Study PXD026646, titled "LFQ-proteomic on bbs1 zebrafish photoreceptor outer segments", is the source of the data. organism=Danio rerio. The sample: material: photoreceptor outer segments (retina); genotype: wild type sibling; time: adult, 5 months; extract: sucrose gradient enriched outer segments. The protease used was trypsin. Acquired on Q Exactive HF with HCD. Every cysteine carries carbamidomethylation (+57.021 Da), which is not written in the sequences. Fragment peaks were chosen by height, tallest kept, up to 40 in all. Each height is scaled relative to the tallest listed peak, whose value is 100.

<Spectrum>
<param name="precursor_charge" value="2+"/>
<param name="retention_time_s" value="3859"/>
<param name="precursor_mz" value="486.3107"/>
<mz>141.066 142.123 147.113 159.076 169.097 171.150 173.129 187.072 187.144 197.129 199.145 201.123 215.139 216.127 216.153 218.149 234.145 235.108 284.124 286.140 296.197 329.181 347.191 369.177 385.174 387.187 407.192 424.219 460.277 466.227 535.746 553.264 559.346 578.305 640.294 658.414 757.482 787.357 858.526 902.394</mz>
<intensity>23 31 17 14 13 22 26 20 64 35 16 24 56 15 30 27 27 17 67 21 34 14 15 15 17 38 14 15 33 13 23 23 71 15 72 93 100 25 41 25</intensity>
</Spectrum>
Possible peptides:
1. LTVVVLEAK (prob. 99%)
Molecular formula: C45H82N10O13 | Error: +0.6 ppm | Backbone bonds with an ion: 8 of 8 | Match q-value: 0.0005 | Observed mass: 970.607 Da | Order not fixed by the main ion series: none
Marked peaks:
147.113 y1
171.150 internal VV-CO
187.144 a2
197.129 b2-H2O
199.145 internal VV
201.123 y2-NH3
215.139 b2
218.149 y2
296.197 b3-H2O
329.181 y3-H2O
347.191 y3
460.277 y4
559.346 y5
658.414 y6
757.482 y7
858.526 y8